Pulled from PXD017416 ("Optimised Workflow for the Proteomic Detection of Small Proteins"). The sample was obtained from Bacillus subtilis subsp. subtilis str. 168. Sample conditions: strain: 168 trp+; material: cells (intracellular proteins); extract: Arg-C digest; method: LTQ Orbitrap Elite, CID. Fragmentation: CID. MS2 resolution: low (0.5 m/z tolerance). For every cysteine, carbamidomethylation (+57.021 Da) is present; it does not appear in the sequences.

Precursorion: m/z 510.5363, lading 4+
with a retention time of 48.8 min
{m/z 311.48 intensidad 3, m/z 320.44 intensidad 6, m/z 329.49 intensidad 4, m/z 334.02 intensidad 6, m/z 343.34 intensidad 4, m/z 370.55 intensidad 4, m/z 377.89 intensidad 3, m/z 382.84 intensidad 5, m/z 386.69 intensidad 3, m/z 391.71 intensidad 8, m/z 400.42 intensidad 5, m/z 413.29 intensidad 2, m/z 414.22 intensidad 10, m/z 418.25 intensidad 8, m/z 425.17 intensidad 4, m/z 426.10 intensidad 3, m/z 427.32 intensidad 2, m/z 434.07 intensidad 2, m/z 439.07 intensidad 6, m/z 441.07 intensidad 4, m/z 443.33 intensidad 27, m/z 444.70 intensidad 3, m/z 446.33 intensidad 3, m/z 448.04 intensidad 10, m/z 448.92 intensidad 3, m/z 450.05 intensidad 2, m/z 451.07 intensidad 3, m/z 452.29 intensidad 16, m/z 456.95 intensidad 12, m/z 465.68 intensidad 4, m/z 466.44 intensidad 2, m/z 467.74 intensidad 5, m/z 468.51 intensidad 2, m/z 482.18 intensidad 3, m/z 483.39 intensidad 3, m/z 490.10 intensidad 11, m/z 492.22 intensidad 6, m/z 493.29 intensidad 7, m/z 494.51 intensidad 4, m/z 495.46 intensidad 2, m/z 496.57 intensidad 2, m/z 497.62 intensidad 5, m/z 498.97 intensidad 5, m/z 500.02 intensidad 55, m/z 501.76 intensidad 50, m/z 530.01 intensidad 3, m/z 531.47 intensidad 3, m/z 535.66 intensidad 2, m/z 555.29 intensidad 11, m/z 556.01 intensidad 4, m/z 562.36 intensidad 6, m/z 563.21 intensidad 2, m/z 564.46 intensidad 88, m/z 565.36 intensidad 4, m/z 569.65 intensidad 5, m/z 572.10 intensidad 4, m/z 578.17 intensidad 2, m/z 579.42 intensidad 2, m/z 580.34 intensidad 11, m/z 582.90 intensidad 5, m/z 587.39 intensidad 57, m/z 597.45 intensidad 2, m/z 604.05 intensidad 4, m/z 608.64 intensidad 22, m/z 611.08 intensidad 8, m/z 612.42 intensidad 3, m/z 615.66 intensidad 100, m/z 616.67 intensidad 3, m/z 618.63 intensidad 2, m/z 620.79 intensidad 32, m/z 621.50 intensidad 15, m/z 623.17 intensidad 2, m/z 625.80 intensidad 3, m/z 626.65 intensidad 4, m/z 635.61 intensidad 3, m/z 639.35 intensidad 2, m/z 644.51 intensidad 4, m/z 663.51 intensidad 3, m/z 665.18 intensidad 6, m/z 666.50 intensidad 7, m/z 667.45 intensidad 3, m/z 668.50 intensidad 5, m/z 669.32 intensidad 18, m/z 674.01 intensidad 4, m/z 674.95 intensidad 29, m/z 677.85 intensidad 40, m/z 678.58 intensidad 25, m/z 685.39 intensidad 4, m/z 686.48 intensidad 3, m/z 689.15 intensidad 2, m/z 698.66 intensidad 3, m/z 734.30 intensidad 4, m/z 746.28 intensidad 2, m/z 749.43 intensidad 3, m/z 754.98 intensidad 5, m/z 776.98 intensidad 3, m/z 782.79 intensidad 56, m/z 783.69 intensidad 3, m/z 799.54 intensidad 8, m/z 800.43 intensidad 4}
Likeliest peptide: QKADELNLQ(+0.98)ILKLINER 90%; alternatively QKADELN(+0.98)LQILKLINER 5%
PTMs: deamidation on Q9 | Elemental formula: C89H155N25O29 | Theoretical neutral mass: 2038.1423 Da | Mass error: -12.8 ppm | Intensity explained: 30% | Cleavages seen: 8 of 16 | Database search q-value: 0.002 | Protein match: Protein AroA(G) (aroA, P39912) | Measured neutral mass: 2038.116 Da | Residues whose order the peaks leave open: Q1-D4, I10-K12, N15-R17
Fragment annotation under the best match: 564.46 = y9^2; 500.02 = y8^2; 677.85 = y11^2; 620.79 = y10^2; 443.33 = b4; 456.95 = b8^2; 555.29 = b5-NH3 or y9-H2O^2; 490.10 = y12^3; 448.04 = b8-H2O^2; 418.25 = y3; 644.51 = y5; 685.39 = b6